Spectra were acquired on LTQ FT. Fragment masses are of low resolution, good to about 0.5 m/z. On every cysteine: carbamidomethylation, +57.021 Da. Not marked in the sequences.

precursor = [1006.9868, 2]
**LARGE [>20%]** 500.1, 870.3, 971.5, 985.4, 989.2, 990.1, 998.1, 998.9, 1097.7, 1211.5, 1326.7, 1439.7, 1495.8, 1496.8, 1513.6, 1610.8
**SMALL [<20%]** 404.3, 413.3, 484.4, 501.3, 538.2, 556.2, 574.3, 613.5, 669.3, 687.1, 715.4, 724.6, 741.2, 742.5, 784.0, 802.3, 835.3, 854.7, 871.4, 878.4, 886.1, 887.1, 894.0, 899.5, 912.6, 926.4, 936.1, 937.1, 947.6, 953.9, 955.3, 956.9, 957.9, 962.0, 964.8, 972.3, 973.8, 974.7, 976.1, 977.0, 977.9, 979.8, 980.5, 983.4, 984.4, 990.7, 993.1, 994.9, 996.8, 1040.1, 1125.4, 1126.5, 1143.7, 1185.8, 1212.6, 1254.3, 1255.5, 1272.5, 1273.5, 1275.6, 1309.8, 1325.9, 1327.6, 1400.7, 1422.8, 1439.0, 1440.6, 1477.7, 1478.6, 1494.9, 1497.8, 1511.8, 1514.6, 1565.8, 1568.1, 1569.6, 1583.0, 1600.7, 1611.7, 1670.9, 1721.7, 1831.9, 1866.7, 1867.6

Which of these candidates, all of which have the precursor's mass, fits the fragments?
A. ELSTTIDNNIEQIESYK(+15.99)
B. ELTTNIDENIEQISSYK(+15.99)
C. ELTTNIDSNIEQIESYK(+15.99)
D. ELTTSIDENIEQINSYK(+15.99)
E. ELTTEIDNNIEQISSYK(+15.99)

Best fit: E

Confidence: confident, 99%
Interpreted peaks:
m/z 413.3: y3
m/z 500.1: y4
m/z 741.2: y6
m/z 870.3: y7
m/z 983.4: y8
m/z 1097.7: y9
m/z 1211.5: y10
m/z 1326.7: y11
m/z 1439.7: y12
m/z 835.3: y14²⁺
m/z 886.1: y15²⁺
m/z 574.3: b5
m/z 802.3: b7
m/z 1143.7: b10
m/z 1272.5: b11
m/z 1400.7: b12
m/z 1513.6: b13
m/z 1600.7: b14
m/z 1866.7: y16-NH3
m/z 556.2: b5-H2O
m/z 669.3: b6-H2O
m/z 899.5: b8-NH3
m/z 1125.4: b10-H2O
m/z 1126.5: b10-NH3
m/z 1255.5: b11-NH3
m/z 1495.8: b13-H2O
m/z 1670.9: b15-NH3
m/z 998.1: p-H2O²⁺
m/z 998.9: p-NH3²⁺
m/z 501.3: y4 isotope
m/z 871.4: y7 isotope
m/z 1212.6: y10 isotope
m/z 1273.5: b11 isotope
m/z 1327.6: y11 isotope
m/z 1440.6: y12 isotope
m/z 1496.8: b13-H2O isotope
m/z 1514.6: b13 isotope
m/z 1867.6: y16-NH3 isotope